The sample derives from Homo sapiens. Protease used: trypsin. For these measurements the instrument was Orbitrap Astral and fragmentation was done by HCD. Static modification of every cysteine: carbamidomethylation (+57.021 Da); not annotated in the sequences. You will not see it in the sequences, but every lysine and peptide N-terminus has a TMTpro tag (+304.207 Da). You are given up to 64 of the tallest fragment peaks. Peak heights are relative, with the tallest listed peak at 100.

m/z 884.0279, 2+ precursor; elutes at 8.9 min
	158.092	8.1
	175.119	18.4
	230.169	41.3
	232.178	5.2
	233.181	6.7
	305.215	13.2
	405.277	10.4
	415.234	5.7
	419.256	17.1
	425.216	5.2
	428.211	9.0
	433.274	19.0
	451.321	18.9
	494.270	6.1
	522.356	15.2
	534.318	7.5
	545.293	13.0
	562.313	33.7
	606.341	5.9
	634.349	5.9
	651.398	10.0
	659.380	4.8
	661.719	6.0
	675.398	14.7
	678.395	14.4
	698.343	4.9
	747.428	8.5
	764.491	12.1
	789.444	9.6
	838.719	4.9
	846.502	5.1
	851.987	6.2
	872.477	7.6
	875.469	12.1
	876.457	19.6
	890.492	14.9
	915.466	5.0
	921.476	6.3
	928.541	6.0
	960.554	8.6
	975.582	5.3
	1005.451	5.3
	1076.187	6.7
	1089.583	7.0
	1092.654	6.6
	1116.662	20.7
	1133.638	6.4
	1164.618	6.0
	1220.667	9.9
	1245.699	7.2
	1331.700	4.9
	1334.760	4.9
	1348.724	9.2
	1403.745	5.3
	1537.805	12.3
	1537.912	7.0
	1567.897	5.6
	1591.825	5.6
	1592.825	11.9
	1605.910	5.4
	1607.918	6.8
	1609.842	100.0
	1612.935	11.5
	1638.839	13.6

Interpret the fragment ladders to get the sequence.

Precursor neutral mass is 1766.041 Da (m/z 884.0279, charge state 2+).

y-ion ladder, read starting at the C-terminus, from H2O plus a proton (19.018):
y1 451.321: +432.303 = K(+304.21)
y2 522.356: +71.035 = A
y3 651.398: +129.042 = E
y4 764.491: +113.093 = L/I
y ion 1092.654: +328.163 = a gap that this step does not resolve
MH+ exceeds the last y ion by 674.39, corresponding to a gap that this step does not resolve

b series, N-terminal end first, starting from the mass of a proton (1.007):
b1 433.274: +432.267 = Q with the terminal +304.21
b2 562.313: +129.039 = E
b3 675.398: +113.085 = L/I
b4 789.444: +114.046 = N
b5 890.492: +101.048 = T
b7 1116.662: +226.170 = maybe L/I + L/I
b8 1245.699: +129.037 = E
From the final b ion to the full peptide (MH+, water subtracted): 503.34 = a gap that fits A + K(+304.21) (order open)

From b 890.492, y 764.491 and the neutral mass: 113.07 = L/I

Peptide match QEINTLLEAK; calc. mass 1766.043 Da. The ladders do not distinguish L from I.

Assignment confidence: 99%
Fragment matches:
tag ion: 305.22
a1: 405.28
b1: 433.27
y1: 451.32
y2: 522.36
a2: 534.32
b2-NH3: 545.29
b2: 562.31
y3: 651.40
y9-NH3²⁺: 659.38
b3: 675.40
y4: 764.49
b4: 789.44
b5-H2O: 872.48
b5: 890.49
y7: 1092.65
b7: 1116.66
b8: 1245.70
y9: 1334.76